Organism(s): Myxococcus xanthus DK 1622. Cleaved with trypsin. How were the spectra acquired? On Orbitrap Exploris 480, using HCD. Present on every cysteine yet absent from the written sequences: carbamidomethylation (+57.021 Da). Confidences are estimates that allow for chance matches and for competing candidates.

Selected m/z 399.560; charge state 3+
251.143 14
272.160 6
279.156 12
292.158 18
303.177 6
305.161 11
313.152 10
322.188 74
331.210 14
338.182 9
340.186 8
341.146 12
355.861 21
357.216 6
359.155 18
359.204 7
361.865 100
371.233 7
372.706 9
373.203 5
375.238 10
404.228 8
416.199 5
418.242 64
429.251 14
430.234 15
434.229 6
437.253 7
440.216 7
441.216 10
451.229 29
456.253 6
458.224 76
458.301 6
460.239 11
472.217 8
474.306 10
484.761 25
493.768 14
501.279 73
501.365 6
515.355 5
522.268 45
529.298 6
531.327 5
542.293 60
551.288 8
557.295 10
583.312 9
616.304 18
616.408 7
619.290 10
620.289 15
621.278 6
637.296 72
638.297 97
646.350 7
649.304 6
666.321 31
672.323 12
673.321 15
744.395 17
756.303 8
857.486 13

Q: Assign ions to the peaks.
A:
251.143 → y4++
303.177 → y2
340.186 → b3
357.216 → LKD internal
361.865 → y9+++
372.706 → y6++
404.228 → y3
429.251 → y7++
484.761 → y8-H2O++
493.768 → y8++
501.279 → y4
542.293 → y9++
583.312 → PELKD internal
616.304 → y5
744.395 → y6
857.486 → y7

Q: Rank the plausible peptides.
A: LPELKDPTQR, secure
Another precursor seems to contribute: KDDVVDAEFR, charge 3, m/z 398.53; its peaks: y2 322.188, b3 359.155, y3 451.229, b4 458.224, y4 522.268, b5 557.295, y5 637.296, b6 672.323